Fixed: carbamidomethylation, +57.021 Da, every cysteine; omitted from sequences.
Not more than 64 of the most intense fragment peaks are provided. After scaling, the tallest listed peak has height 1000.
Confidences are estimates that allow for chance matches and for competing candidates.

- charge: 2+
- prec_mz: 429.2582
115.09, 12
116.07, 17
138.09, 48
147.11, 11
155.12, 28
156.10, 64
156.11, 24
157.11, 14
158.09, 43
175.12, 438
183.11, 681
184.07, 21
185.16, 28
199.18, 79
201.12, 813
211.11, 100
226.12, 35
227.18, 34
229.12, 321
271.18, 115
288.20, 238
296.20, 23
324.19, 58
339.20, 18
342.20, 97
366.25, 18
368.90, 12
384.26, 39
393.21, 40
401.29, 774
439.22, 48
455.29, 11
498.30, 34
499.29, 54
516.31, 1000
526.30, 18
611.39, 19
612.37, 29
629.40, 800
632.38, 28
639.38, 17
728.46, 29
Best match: EVLDLIR
Match confidence: highly likely, 90%
Runners-up: EVIDLLR, less likely, 5%
The I/L forms fit the peaks equally well.
Modifications: none | Error: +0.0 ppm | Cleavages seen: 6 of 6 | Stretches of unproven order: none
Explained peaks for the leading candidate: {"157.11": "y_1-H2O", "158.09": "y_1-NH3", "175.12": "y_1", "199.18": "internal LI-CO", "201.12": "a_2", "211.11": "b_2-H2O", "227.18": "internal LI", "229.12": "b_2", "271.18": "y_2-NH3", "288.20": "y_2", "324.19": "b_3-H2O", "342.20": "b_3", "384.26": "y_3-NH3", "401.29": "y_3", "439.22": "b_4-H2O", "455.29": "internal LDLI", "498.30": "y_4-H2O", "499.29": "y_4-NH3", "516.31": "y_4", "611.39": "y_5-H2O", "612.37": "y_5-NH3", "629.40": "y_5", "728.46": "y_6"}

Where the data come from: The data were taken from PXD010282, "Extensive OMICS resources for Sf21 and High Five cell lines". The study's record names Spodoptera frugiperda and Trichoplusia ni. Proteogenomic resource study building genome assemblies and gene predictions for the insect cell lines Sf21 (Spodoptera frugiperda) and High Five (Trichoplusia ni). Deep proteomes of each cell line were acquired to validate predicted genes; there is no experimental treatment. Peptides were produced with trypsin as the protease. Note that fragments of known charge are reported as if singly charged.